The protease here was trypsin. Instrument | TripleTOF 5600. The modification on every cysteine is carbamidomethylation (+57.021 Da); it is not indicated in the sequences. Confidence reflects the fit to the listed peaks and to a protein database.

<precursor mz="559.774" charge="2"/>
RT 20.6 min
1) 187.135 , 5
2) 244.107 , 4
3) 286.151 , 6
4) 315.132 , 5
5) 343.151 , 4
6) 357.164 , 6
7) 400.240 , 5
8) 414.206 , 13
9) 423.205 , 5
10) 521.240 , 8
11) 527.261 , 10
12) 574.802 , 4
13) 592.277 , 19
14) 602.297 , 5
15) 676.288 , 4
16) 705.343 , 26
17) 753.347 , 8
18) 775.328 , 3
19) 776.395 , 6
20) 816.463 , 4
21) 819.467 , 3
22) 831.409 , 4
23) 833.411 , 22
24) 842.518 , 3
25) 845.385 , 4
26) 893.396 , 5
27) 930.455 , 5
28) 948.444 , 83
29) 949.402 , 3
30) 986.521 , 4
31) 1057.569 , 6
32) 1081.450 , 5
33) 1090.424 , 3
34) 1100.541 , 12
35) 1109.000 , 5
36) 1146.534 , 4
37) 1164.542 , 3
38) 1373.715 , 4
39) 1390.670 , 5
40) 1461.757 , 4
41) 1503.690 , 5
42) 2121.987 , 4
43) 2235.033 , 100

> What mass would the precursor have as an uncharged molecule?
By the relation M = (m/z − 1.00728) × 2, M is 1117.533 Da.

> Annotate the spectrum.
521.240 [y4+] | 592.277 [y5+] | 705.343 [y6+] | 776.395 [y7+] | 833.411 [y8+] | 948.444 [y9+] | 286.151 [b3+] | 343.151 [b4+] | 414.206 [b5+] | 527.261 [b6+] | 930.455 [y9-H2O+]

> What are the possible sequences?
AVDGAIADMQK, confident